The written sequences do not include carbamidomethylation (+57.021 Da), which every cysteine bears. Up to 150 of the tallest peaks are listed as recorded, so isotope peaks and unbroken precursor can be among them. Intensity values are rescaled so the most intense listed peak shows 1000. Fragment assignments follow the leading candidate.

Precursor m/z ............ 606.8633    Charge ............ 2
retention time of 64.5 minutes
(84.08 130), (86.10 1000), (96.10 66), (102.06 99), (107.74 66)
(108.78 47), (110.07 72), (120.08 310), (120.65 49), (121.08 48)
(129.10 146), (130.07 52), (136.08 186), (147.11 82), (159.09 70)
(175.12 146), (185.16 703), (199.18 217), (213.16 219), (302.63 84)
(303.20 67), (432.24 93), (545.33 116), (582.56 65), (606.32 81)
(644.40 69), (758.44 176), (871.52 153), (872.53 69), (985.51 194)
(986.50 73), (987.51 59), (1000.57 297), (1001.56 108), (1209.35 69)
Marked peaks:
147.11 → y1+ +K
303.20 → y3+ +GV
432.24 → y4+ +E
545.33 → y5+ +L
644.40 → y6+ +V
758.44 → y7+ +N
871.52 → y8+ +L
1000.57 → y9+ +E
213.16 → b2+ +LV
129.10 → y1-H2O+
185.16 → a2+
84.08 → imm K-NH3
86.10 → imm L/I
102.06 → imm E
872.53 → y8+ isotope
Candidates:
1. LVELNVLEGVK [0.99]
Mass error: -0.4 ppm; Cleavages seen: 8 of 10; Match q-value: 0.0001; Neutral mass: 1211.712 Da

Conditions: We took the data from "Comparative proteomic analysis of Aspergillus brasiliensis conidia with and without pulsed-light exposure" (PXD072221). Organism(s): Aspergillus brasiliensis CBS 101740. The sample: strain: CBS 101740; material: conidia; treatment: pulsed light; dose: 1.24 J/cm2. Proteins were proteolysed with trypsin. Instrument: Q Exactive HF.